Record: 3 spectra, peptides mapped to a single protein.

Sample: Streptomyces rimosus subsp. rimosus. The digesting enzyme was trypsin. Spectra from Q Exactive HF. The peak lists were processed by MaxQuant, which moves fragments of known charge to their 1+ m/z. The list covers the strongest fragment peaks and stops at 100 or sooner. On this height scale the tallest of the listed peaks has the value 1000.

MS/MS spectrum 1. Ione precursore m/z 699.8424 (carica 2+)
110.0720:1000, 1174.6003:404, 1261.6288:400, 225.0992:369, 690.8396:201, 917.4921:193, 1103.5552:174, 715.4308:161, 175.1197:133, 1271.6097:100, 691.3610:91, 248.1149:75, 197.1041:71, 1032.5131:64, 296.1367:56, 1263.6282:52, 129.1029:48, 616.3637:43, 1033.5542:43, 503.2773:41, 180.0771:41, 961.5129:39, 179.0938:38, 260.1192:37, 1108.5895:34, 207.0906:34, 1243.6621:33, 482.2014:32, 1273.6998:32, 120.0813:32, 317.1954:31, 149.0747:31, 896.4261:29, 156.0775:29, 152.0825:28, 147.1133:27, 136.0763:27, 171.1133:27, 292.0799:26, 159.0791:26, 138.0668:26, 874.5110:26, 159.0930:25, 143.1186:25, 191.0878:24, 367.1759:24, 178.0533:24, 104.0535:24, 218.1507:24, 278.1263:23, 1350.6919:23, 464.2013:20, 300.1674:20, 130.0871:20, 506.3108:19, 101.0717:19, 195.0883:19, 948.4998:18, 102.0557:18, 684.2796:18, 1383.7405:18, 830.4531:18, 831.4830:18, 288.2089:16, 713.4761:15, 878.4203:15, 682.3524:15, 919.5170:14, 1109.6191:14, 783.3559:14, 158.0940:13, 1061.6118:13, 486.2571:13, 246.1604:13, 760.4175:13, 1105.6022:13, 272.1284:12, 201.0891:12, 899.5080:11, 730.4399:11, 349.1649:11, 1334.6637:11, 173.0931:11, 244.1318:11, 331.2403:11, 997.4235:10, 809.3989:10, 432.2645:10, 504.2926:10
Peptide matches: {"HSAADSDVLWAAR": "99%"}
Peak labels:
110.0720 Imm-H
158.0940 y1-NH3
159.0791 int(SA)
159.0930 Imm-W
175.1197 y1
197.1041 a2
207.0906 b2-H2O
225.0992 b2
246.1604 y2
278.1263 b3-H2O
296.1367 b3
300.1674 y3-NH3
317.1954 y3
349.1649 b4-H2O
367.1759 b4
464.2013 b5-H2O
482.2014 b5
486.2571 y4-NH3
503.2773 y4
616.3637 y5
690.8396 p-H2O(2+)
715.4308 y6
830.4531 y7
878.4203 b9-H2O
896.4261 b9
917.4921 y8
1032.5131 y9
1103.5552 y10
1174.6003 y11
1261.6288 y12

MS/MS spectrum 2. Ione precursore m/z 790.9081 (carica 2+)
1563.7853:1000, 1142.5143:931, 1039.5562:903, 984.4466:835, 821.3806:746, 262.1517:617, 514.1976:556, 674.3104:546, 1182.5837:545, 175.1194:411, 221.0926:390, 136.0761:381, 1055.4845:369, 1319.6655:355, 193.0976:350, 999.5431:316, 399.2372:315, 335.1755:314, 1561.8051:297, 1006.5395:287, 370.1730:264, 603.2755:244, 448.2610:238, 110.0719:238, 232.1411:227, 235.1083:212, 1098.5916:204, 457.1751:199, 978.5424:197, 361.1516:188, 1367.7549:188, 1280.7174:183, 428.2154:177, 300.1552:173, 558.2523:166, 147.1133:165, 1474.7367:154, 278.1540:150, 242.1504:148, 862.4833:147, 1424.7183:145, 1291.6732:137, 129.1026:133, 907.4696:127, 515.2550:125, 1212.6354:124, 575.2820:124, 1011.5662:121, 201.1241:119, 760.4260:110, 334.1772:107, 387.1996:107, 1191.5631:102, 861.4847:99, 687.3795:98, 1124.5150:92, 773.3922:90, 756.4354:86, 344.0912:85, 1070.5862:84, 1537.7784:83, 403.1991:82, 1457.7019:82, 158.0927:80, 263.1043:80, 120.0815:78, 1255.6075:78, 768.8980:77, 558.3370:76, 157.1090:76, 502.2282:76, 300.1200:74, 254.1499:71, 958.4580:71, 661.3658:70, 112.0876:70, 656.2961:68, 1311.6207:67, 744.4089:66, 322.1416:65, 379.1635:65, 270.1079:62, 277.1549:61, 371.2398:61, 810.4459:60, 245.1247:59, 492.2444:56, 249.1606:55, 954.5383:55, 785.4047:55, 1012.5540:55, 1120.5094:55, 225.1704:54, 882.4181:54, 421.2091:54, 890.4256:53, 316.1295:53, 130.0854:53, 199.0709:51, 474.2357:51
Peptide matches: {"RLEPTFYVPSESR": "99%"}
Peak labels:
112.0876 Imm-R-NH3
120.0815 Imm-F
136.0761 Imm-Y
157.1090 y1-H2O
158.0927 y1-NH3
175.1194 y1
245.1247 y2-NH3
262.1517 y2
371.2398 a3
399.2372 b3
558.2523 y5-NH3
575.2820 y5
744.4089 b6
907.4696 b7
978.5424 a8
1006.5395 b8
1182.5837 y10
1291.6732 a11
1311.6207 y11
1319.6655 b11
1424.7183 y12

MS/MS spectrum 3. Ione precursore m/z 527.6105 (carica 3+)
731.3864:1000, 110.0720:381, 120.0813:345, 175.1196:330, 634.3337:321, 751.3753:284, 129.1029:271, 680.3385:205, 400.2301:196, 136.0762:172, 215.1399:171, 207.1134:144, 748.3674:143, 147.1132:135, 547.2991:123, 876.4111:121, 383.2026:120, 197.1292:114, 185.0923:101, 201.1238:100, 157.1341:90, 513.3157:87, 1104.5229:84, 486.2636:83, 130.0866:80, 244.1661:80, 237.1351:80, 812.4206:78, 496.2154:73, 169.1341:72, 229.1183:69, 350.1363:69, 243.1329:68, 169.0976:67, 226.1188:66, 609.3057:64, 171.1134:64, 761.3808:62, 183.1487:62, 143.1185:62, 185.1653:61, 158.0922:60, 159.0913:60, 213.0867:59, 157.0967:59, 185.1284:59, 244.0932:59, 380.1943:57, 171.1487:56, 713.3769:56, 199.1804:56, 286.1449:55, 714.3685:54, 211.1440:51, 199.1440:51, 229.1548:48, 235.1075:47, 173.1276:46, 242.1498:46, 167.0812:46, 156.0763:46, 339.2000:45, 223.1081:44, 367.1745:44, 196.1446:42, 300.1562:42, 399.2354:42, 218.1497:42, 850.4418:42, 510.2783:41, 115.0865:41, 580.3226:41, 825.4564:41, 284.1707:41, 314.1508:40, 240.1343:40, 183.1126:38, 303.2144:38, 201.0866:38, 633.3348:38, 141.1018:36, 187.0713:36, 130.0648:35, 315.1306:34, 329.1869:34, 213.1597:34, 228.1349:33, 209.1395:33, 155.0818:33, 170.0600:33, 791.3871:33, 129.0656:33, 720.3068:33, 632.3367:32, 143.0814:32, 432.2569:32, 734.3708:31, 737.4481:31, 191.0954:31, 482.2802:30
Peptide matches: {"TQHELAAVPSFPQR": "99%"}
Peak labels:
110.0720 Imm-H
115.0865 int(AA-CO)
120.0813 Imm-F
143.0814 int(AA)
143.1185 int(AV-CO)
157.0967 int(PS-CO)
157.1341 int(LA-CO)
158.0922 y1-NH3
167.0812 int(PS-H2O)
169.1341 int(VP-CO)
171.1134 int(AV)
175.1196 y1
185.0923 int(PS)
185.1284 int(LA)
197.1292 int(VP)
207.1134 int(SF-CO)
213.0867 b2-NH3
215.1399 int(EL-CO)
226.1188 int(PQ)
235.1075 int(SF)
242.1498 int(AAV)
243.1329 int(EL)
367.1745 b3
380.1943 int(HEL)
383.2026 y3-NH3
400.2301 y3
496.2154 b4
547.2991 y4
609.3057 b5
634.3337 y5
680.3385 b6
713.3769 y6-H2O
714.3685 y6-NH3
731.3864 y6
751.3753 b7
850.4418 b8

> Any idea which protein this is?
Flavin-dependent thymidylate synthase (thyX, A0ABY3YYY9).

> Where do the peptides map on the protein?
HSAADSDVLWAAR (48-60), RLEPTFYVPSESR (132-144), TQHELAAVPSFPQR (225-238).

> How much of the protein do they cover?
Of 270 residues, they cover 40 (15%).